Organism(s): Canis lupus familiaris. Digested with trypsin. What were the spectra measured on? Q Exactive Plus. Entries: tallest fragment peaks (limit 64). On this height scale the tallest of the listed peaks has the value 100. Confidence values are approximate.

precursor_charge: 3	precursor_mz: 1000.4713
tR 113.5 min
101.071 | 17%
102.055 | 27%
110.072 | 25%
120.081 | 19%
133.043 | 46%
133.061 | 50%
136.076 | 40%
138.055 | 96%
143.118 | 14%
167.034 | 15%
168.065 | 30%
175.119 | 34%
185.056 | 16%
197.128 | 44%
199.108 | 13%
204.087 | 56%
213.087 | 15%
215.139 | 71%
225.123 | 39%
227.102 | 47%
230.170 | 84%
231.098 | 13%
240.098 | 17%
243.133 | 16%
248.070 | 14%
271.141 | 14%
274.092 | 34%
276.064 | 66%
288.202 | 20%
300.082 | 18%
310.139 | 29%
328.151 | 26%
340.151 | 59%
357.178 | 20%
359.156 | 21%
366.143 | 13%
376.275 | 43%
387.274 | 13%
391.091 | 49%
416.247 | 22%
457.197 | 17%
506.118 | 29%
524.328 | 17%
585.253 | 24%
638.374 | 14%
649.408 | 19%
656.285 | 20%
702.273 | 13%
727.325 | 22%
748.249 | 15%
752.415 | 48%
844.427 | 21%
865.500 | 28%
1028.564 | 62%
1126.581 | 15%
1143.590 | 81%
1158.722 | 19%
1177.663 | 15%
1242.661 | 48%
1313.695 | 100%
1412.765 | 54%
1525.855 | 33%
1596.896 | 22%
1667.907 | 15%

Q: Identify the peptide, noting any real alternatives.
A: ELDC(+57.02)DDPETEQAALVAVDYINNHVLR
Confidence in the match: firm
Alternatives: none in contention

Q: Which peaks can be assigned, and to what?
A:
Imm-Q: 101.071
a1: 102.055
Imm-H: 110.072
Imm-C(cam): 133.043
Imm-Y: 136.076
y1: 175.119
int. PE-CO: 199.108
int. DP: 213.087
a2: 215.139
b2-H2O: 225.123
int. PE: 227.102
int. ET: 231.098
b2: 243.133
int. DC(+57.02)-CO: 248.070
int. QAA: 271.141
int. DC(+57.02): 276.064
y2: 288.202
int. PET-H2O: 310.139
int. PET: 328.151
b3-H2O: 340.151
int. TEQ: 359.156
y3: 387.274
int. DC(+57.02)D: 391.091
int. DC(+57.02)DD: 506.118
y4: 524.328
int. PETEQ: 585.253
y5: 638.374
int. PETEQA: 656.285
b6: 748.249
y6: 752.415
y7: 865.500
y8: 1028.564
y20++: 1126.581
y9: 1143.590
y10: 1242.661
y11: 1313.695
y12: 1412.765
y13: 1525.855
y14: 1596.896
y15: 1667.907

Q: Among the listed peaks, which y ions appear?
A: y1, y2, y3, y4, y5, y6, y7, y8, y9, y10, y11, y12, y13, y14, y15 and y20.

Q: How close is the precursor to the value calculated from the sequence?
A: Taking 1000.4732 as the calculated m/z, the error equals -1.9 ppm.

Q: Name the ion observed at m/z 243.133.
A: The peak at m/z 243.133 is assigned to b2, which represents the first 2 residues (EL), charge 1+.